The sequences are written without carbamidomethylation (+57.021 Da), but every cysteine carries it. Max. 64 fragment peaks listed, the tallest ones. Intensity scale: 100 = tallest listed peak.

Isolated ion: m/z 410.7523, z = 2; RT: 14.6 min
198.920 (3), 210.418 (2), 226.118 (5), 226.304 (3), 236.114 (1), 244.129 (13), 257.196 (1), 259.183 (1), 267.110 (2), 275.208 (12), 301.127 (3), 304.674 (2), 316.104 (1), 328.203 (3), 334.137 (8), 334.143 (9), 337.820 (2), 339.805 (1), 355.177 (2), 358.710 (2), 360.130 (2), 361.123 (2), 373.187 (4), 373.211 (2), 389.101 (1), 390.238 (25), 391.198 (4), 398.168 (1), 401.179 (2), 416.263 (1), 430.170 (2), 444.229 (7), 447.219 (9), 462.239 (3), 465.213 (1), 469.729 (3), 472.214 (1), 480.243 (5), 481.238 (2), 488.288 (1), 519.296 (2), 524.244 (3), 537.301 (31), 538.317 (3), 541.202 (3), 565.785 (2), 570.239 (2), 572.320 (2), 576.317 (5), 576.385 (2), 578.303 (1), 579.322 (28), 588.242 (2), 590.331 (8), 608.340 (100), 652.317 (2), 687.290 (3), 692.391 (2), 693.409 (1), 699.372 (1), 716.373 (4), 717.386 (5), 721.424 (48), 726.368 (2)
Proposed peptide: VIAFDKK [99%]
Modified residues: none
Formula: C39H65N9O10
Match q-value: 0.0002
From protein: 30S ribosomal protein S1 (rpsA, Q57FY6)
Residues: 514-520
Protein's organism: Brucella abortus
Matched peaks: int DK 244.129, y2-H2O 257.196, y2 275.208, y5^2 304.674, int AFD 334.137, y3-NH3 373.211, y3 390.238, int FDK 391.198, y4-H2O 519.296, y4 537.301, y5-H2O 590.331, y5 608.340, y6 721.424

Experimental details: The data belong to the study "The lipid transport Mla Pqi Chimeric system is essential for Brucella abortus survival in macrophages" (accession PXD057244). Material from Brucella abortus was analysed. The sample: material: cell lysate; extract: Strep-tag affinity pull-down of MpcA (MagStrep XT beads). Protease for the digest: trypsin. Measurements were performed with timsTOF Pro as the instrument.